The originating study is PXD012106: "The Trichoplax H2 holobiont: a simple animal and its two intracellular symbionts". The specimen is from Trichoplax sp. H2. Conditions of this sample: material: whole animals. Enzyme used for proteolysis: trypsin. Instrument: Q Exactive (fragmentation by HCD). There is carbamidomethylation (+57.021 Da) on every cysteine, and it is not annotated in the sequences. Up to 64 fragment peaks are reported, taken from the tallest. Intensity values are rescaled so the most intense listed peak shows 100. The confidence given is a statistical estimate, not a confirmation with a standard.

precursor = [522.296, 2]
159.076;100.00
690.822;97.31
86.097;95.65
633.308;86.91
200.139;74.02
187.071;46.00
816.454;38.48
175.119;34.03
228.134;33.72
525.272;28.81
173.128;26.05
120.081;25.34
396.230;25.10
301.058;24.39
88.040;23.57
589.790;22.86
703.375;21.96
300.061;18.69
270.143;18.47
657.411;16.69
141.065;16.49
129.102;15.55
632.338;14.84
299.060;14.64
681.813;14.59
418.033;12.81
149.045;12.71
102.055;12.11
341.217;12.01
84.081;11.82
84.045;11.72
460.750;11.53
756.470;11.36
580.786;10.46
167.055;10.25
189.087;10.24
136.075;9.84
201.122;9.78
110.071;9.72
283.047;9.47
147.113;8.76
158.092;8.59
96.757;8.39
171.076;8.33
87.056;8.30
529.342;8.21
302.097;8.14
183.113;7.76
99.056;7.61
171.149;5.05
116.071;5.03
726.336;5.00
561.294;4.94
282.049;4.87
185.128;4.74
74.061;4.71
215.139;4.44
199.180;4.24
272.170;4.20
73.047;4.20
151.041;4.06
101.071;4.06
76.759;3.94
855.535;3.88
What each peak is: 175.119 -> y1 | 561.294 -> y5 | 632.338 -> y6 | 703.375 -> y7 | 816.454 -> y8 | 228.134 -> b2 | 341.217 -> b3 | 158.092 -> y1-NH3 | 87.056 -> a1 | 200.139 -> a2 | 86.097 -> imm. L/I | 88.040 -> imm. D
Plausible peptides:
  NILAASALDR | near certain, 99%
Modifications: none
Theoretical neutral mass: 1042.5771 Da
Share of listed intensity explained: 30%
Backbone bonds with an ion: 5 of 9